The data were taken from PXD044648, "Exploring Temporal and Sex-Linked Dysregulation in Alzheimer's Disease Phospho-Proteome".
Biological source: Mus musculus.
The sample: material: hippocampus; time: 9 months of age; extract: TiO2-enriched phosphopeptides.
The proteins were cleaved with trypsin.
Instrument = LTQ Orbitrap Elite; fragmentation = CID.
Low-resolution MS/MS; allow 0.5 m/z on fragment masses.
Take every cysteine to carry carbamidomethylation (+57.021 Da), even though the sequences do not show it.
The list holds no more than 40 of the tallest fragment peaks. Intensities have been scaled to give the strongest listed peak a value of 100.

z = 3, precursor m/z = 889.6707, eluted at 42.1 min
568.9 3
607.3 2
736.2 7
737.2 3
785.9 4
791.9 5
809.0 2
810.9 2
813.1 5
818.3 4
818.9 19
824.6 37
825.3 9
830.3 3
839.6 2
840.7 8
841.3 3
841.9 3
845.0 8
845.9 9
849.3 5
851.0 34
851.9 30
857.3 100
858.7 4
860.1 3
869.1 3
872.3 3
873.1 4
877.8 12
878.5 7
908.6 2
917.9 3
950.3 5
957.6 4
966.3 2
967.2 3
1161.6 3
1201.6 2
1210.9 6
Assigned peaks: none
Potential peptides: no confident match
Observed mass: 2665.990 Da